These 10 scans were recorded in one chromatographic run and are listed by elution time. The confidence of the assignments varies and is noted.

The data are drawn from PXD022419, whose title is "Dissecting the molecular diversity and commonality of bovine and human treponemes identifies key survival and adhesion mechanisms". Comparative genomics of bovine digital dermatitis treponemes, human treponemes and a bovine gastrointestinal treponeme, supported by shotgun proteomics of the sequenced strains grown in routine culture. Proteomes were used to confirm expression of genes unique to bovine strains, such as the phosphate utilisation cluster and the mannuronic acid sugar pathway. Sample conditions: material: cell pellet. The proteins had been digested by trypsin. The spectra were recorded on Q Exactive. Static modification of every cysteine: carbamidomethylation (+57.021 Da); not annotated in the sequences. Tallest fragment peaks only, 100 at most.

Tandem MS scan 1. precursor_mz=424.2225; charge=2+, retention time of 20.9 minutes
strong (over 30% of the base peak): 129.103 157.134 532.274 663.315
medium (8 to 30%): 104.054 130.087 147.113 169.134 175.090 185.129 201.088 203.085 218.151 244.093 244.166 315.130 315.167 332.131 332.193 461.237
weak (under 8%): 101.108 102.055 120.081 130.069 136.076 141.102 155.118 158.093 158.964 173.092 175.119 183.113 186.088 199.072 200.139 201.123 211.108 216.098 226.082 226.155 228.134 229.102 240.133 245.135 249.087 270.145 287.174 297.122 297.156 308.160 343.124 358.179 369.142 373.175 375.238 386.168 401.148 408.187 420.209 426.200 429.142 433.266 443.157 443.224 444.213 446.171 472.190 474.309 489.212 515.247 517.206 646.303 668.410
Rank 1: ALMAENAK (confidence 99%)
Mods: none
Precursor mass error: +4.1 ppm
Intensity explained: 80%
Bond coverage: 6 of 7
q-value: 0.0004
Measured neutral mass: 846.430 Da
Ions assigned:
101.11 → imm K
102.06 → imm E
104.05 → imm M
129.10 → y1-H2O
130.09 → y1-NH3
147.11 → y1
157.13 → a2
158.09 → int. NA-CO
173.09 → int. AE-CO
175.09 → int. MA-CO
185.13 → b2
186.09 → int. NA
200.14 → y2-H2O
201.09 → int. AE
201.12 → y2-NH3
203.09 → int. MA
216.10 → int. EN-CO
218.15 → y2
226.08 → int. EN-H2O
244.09 → int. EN
245.14 → int. LM
297.12 → int. AEN-H2O
315.13 → int. AEN
315.17 → y3-NH3
332.13 → int. MAE
332.19 → y3
386.17 → int. AENA
443.22 → y4-H2O
444.21 → y4-NH3
446.17 → int. MAEN
461.24 → y4
515.25 → y5-NH3
532.27 → y5
663.32 → y6

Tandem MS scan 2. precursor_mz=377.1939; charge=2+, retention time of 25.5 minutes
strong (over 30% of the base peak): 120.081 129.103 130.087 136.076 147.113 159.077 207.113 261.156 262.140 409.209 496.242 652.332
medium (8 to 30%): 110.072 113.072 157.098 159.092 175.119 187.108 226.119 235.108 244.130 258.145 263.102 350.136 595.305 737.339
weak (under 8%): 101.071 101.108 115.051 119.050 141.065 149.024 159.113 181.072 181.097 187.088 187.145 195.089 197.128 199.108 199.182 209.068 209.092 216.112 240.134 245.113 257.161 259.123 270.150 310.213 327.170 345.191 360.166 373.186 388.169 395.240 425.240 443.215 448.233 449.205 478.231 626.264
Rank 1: TGVSFDK (confidence 99%)
Mods: none
Precursor mass error: +3.7 ppm
Intensity explained: 71%
Bond coverage: 6 of 6
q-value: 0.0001
Measured neutral mass: 752.373 Da
Ions assigned:
101.11 → imm K
120.08 → imm F
129.10 → y1-H2O
130.09 → y1-NH3
141.07 → b2-H2O
147.11 → y1
157.10 → int. GV
159.08 → b2
159.11 → int. VS-CO
187.11 → int. VS
207.11 → int. SF-CO
235.11 → int. SF
240.13 → b3-H2O
244.13 → y2-H2O
245.11 → y2-NH3
258.15 → b3
262.14 → y2
263.10 → int. FD
327.17 → b4-H2O
350.14 → int. SFD
409.21 → y3
449.21 → int. VSFD
478.23 → y4-H2O
496.24 → y4
595.31 → y5
652.33 → y6

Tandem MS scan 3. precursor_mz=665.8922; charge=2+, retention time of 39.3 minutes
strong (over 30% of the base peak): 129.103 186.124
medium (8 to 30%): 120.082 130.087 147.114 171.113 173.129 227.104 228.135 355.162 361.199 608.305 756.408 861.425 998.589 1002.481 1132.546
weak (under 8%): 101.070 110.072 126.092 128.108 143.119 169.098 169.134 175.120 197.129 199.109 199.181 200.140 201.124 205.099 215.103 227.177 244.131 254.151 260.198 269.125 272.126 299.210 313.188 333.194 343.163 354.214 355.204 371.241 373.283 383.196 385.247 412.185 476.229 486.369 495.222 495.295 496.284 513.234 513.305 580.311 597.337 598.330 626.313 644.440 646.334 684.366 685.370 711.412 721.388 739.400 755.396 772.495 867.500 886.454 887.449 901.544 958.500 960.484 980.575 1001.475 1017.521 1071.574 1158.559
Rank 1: FGKPEQGTLLLK (confidence 99%)
Mods: none
Precursor mass error: +3.2 ppm
Intensity explained: 36%
Bond coverage: 9 of 11
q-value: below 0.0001
Measured neutral mass: 1329.770 Da
Ions assigned:
120.08 → imm F
129.10 → y1-H2O
130.09 → y1-NH3
147.11 → y1
205.10 → b2
260.20 → y2
333.19 → b3
373.28 → y3
486.37 → y4
644.44 → y6
772.50 → y7
901.54 → y8
958.50 → b9
980.58 → y9-H2O
998.59 → y9
1071.57 → b10
Looks chimeric with: VAGVDMASPEPVR (2+, m/z 664.34): b2 171.11, y1 175.12, b3 228.14, y3 371.24, y5 597.34, y8 886.45, y9 1001.48

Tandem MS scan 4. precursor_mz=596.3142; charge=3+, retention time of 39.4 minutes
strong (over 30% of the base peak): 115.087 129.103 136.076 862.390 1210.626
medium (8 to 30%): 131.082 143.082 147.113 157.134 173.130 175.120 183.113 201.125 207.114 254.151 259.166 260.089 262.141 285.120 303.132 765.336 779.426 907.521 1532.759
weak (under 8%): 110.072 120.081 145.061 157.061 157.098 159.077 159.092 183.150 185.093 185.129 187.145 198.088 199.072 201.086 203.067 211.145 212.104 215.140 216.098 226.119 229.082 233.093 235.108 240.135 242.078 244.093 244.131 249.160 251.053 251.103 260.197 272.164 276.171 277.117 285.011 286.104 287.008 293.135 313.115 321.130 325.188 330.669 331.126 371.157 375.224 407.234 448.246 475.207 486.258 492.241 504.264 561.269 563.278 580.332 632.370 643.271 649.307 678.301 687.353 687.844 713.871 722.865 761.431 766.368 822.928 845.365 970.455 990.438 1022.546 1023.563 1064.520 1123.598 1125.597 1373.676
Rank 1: AALSAYSTDKFKELDK (confidence 99%)
Mods: none
Precursor mass error: +3.3 ppm
Intensity explained: 65%
Bond coverage: 13 of 15
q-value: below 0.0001
Measured neutral mass: 1785.921 Da
Ions assigned:
115.09 → a2
120.08 → imm F
129.10 → y1-H2O
131.08 → int. SA-CO
136.08 → imm Y
143.08 → b2
147.11 → y1
157.13 → int. AL-CO
159.08 → int. SA
173.13 → int. LS-CO
183.11 → int. LS-H2O
185.13 → int. AL
201.13 → int. LS
207.11 → int. AY-CO
233.09 → int. YS-H2O
235.11 → int. AY
244.13 → y2-H2O
251.10 → int. YS
262.14 → y2
276.17 → int. KF
325.19 → b4-H2O
375.22 → y3
486.26 → y4-H2O
492.24 → int. TDKF
504.26 → y4
632.37 → y5
687.35 → y11 2+
713.87 → y12-H2O 2+
722.87 → y12 2+
761.43 → y6-H2O
779.43 → y6
822.93 → y14 2+
862.39 → b9-H2O
907.52 → y7
1022.55 → y8
1123.60 → y9
1210.63 → y10
1373.68 → y11

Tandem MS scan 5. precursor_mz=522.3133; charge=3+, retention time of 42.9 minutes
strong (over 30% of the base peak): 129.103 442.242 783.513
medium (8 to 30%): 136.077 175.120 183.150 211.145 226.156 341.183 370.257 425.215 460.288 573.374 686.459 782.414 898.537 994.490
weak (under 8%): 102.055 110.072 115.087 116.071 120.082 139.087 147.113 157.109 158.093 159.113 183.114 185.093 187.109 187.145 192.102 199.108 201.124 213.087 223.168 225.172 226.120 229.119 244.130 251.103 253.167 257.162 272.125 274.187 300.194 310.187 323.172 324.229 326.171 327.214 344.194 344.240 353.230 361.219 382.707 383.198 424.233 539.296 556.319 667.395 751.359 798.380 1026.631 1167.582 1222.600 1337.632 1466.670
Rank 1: RLGDPKDPLLVSVR (confidence 99%)
Mods: none
Precursor mass error: +5.4 ppm
Intensity explained: 67%
Bond coverage: 11 of 13
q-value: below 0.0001
Measured neutral mass: 1563.918 Da
Ions assigned:
157.11 → y1-H2O
158.09 → y1-NH3
159.11 → int. VS-CO
175.12 → y1
183.15 → int. PL-CO
185.09 → int. DP-CO
187.11 → int. VS
211.15 → int. PL
213.09 → int. DP
226.16 → int. PK
244.13 → int. KD
253.17 → b2-NH3
257.16 → y2-NH3
274.19 → y2
300.19 → int. LVS
310.19 → b3-NH3
324.23 → int. PLL
326.17 → int. DPL
327.21 → b3
341.18 → int. DPK
344.19 → y3-NH3
361.22 → y3
382.71 → b7-H2O 2+
383.20 → b7-NH3 2+
424.23 → b4-H2O
425.22 → b4-NH3
442.24 → b4
460.29 → y4
539.30 → b5
573.37 → y5
667.40 → b6
686.46 → y6
782.41 → b7
783.51 → y7
898.54 → y8
1026.63 → y9
Looks chimeric with: LDYTKEDIDSRPFSNMR (4+, m/z 522.50): b2 229.12, y6 751.36, y8 994.49, y10 1222.60, y11 1337.63, y12 1466.67

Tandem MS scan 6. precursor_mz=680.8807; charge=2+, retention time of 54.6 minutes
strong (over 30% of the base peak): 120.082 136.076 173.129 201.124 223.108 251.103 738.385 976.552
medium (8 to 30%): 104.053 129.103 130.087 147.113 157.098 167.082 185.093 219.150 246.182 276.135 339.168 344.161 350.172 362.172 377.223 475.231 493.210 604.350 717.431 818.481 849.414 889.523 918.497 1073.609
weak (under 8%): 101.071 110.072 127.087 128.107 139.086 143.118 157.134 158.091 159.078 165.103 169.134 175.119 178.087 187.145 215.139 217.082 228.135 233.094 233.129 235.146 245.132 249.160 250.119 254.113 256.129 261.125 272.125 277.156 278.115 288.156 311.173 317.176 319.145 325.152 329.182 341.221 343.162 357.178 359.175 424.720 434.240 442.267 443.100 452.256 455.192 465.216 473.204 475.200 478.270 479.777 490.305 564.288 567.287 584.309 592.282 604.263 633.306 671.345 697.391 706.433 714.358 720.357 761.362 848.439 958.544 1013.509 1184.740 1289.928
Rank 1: SLSPSATINLMVK (confidence 99%)
Mods: none
Precursor mass error: +2.7 ppm
Intensity explained: 40%
Bond coverage: 11 of 12
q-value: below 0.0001
Measured neutral mass: 1359.747 Da
Ions assigned:
104.05 → imm M
129.10 → y1-H2O
130.09 → y1-NH3
147.11 → y1
173.13 → a2
201.12 → b2
246.18 → y2
254.11 → int. SPS-H2O
256.13 → int. PSA
272.13 → int. SPS
288.16 → b3
311.17 → int. TIN-H2O
329.18 → int. TIN
341.22 → int. INL
343.16 → int. SPSA
357.18 → int. PSAT
359.18 → int. NLM
377.22 → y3
442.27 → int. TINL
479.78 → y9-H2O 2+
490.31 → y4
584.31 → int. PSATIN
604.35 → y5
717.43 → y6
818.48 → y7
889.52 → y8
958.54 → y9-H2O
976.55 → y9
1073.61 → y10
Looks chimeric with: SYVFQPYTMVK (2+, m/z 681.84): b2 251.10, b3 350.17, y4 478.27, y6 738.39, y8 1013.51

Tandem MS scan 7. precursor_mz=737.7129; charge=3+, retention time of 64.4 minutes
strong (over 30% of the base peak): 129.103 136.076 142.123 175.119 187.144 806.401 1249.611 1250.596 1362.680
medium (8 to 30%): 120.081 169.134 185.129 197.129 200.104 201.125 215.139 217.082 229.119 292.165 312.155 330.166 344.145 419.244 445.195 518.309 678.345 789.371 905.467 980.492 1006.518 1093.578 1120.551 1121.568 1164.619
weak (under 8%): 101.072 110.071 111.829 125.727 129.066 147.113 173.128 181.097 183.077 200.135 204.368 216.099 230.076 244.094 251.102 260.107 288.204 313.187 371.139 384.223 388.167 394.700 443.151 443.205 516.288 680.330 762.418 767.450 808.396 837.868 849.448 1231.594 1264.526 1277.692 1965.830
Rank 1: ITDIDYKIENTVQCVMLR (confidence 99%)
Mods: only the fixed ones
Precursor mass error: +4.2 ppm
Intensity explained: 60%
Bond coverage: 13 of 17
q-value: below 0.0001
Measured neutral mass: 2210.117 Da
Ions assigned:
101.07 → imm Q
136.08 → imm Y
173.13 → int. TV-CO
175.12 → y1
187.14 → a2
197.13 → b2-H2O
201.13 → int. TV
215.14 → b2
216.10 → int. NT
217.08 → int. TD
229.12 → int. DI
244.09 → int. EN
260.11 → int. CV
288.20 → y2
292.17 → int. YK
312.16 → b3-H2O
330.17 → b3
344.15 → int. DID
388.17 → int. VQC
419.24 → y3
445.20 → int. TDID
518.31 → y4
678.35 → y5
789.37 → y6-NH3
806.40 → y6
849.45 → b7
905.47 → y7
1006.52 → y8
1120.55 → y9
1231.59 → y10-H2O
1249.61 → y10
1362.68 → y11

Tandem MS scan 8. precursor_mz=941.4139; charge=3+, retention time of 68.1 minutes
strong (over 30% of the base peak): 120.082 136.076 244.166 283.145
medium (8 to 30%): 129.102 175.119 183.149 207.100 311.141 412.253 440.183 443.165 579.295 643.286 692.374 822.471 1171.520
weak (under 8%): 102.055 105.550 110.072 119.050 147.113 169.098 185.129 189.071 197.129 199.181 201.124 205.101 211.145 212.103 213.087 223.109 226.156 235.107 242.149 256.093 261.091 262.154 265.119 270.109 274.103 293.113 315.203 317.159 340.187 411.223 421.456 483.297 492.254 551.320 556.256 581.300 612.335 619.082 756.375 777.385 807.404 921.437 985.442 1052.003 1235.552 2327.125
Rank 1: IAGATEGTTSFMGTDFSYNDISFM(ox)SR (confidence 90%)
Mods: oxidation on M24
Precursor mass error: -0.4 ppm
Intensity explained: 39%
Bond coverage: 9 of 25
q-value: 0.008
Measured neutral mass: 2821.220 Da
Ions assigned:
102.06 → imm E
120.08 → imm F
136.08 → imm Y
175.12 → y1
185.13 → b2
242.15 → b3
256.09 → int. GTD-H2O
262.15 → y2
274.10 → int. GTD
492.25 → y4-CH4SO
556.26 → y4
643.29 → y5
692.37 → y6-CH4SO
756.38 → y6
807.40 → y7-CH4SO
985.44 → y8
1235.55 → y10
Looks chimeric with: FYEYIYDRDSQMEFLPIEAPAPK (3+, m/z 941.45): y1 147.11, y2 244.17, b2 311.14, y3 315.20, b3 440.18, y5 483.30, y6 612.34, y8 822.47

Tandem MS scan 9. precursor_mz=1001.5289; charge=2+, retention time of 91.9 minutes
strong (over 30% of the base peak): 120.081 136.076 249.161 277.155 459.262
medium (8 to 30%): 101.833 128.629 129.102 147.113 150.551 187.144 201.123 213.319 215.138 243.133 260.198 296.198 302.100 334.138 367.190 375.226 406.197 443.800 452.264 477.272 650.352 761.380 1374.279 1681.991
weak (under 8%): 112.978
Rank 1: IYVTILEYLDEGFADLK (confidence 90%)
Mods: none
Precursor mass error: +4.3 ppm
Intensity explained: 81%
Bond coverage: 6 of 16
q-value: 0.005
Measured neutral mass: 2001.043 Da
Ions assigned:
120.08 → imm F
129.10 → y1-H2O
136.08 → imm Y
147.11 → y1
187.14 → int. TI-CO
201.12 → int. VT
215.14 → int. TI
243.13 → int. LE
249.16 → a2
260.20 → y2
277.16 → b2
302.10 → int. DEG
334.14 → int. EGF
375.23 → y3
406.20 → int. LEY
459.26 → b4-H2O
477.27 → b4
650.35 → y6
761.38 → y7-H2O

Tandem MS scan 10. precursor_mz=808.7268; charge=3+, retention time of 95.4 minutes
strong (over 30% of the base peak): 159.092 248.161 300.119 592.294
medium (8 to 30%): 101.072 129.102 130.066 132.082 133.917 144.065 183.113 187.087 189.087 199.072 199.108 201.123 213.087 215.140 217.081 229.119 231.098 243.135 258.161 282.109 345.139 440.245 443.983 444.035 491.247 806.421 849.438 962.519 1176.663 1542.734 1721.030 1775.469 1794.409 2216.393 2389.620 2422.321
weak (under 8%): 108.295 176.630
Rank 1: DTTEWVELVTSGWNTLTGADTK (confidence 60%)
Measured neutral mass: 2423.159 Da
Ions assigned:
129.10 → y1-H2O
159.09 → imm W
189.09 → a2
199.07 → b2-H2O
217.08 → b2
248.16 → y2
300.12 → b3-H2O
345.14 → int. TGAD
491.25 → y5
592.29 → y6
806.42 → y8